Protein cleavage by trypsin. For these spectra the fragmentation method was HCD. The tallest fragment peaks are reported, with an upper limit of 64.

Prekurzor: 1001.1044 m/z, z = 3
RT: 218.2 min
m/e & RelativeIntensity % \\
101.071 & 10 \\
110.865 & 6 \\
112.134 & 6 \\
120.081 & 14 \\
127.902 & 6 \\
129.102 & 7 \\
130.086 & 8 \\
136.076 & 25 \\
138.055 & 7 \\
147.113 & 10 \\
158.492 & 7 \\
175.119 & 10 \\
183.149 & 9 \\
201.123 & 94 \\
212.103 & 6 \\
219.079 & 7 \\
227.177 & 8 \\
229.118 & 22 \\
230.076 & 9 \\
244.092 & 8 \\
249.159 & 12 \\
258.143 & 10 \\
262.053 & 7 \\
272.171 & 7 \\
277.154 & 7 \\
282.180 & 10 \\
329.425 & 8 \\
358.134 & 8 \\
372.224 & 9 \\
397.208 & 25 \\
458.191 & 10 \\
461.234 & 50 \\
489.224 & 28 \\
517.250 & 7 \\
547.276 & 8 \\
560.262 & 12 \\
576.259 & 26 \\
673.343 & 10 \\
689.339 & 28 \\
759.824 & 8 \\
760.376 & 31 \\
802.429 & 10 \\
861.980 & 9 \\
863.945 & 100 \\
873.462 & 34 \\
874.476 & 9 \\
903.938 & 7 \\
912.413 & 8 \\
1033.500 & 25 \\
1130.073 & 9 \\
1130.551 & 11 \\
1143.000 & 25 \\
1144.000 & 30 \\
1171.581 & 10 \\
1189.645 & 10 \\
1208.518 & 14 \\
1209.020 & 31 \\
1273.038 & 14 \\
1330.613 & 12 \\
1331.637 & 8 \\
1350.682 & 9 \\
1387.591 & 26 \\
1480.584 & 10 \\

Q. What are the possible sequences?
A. DINDQMDESFRELDMEC[Carbamidomethyl]ALLDGEQK
Confidence in the match: 0.99

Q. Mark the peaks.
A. imm(Q) (101.071) | imm(F) (120.081) | y1-H2O (129.102) | y1-NH3 (130.086) | y1 (147.113) | a2 (201.123) | b2 (229.118) | y2-NH3 (258.143) | int(NDQ) (358.134) | b4 (458.191) | y4 (461.234) | y9^2 (517.250) | y5 (576.259) | y6 (689.339) | y7 (802.429) | y8 (873.462) | y9 (1033.500) | y19^2 (1143.000) | y20^2 (1208.518) | y20^2+i (1209.020) | b12 (1480.584)

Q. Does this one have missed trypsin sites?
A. Count: 1. Location: after R11.

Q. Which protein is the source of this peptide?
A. Pleckstrin homology-like domain family B member 2 (PHLDB2, Q86SQ0), residues 610 to 634.

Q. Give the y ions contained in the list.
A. y1, y4, y5, y6, y7, y8, y9, y19 and y20.

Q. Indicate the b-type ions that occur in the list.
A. b2, b4 and b12.